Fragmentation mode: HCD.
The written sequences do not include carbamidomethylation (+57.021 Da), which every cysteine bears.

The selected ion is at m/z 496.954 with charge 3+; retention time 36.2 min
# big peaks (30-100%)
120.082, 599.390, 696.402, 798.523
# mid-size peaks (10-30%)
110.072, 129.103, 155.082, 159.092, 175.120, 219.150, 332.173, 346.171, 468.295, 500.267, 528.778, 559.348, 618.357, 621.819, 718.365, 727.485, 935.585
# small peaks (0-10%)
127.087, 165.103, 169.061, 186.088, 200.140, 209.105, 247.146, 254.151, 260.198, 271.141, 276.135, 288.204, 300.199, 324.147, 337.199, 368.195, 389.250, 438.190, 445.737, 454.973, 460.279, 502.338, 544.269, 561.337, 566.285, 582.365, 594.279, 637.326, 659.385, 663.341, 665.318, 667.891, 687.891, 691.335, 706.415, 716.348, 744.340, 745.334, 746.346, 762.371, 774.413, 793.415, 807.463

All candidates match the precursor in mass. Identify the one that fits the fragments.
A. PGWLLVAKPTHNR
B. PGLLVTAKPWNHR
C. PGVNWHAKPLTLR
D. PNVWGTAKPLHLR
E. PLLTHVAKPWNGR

C, i.e. PGVNWHAKPLTLR. b and y ions that find a matching peak: 4 for A, 4 for B, 21 for C, 5 for D and 2 for E.

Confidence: almost certain
Marked peaks:
175.12: y1+
288.20: y2+
389.25: y3+
502.34: y4+
599.39: y5+
300.20: y5++
727.49: y6+
798.52: y7+
935.59: y8+
468.30: y8++
561.34: y9++
618.36: y10++
667.89: y11++
696.40: y12++
155.08: b2+
254.15: b3+
368.20: b4+
691.34: b6+
346.17: b6++
762.37: b7+
445.74: b8++
582.37: y5-NH3+
659.39: y11-NH3++
687.89: y12-NH3++
127.09: a2+
663.34: a6+
200.14: int AK
209.11: int HA
271.14: int GVN
324.15: int WH
337.20: int HAK
438.19: int NWH
110.07: immonium H
159.09: immonium W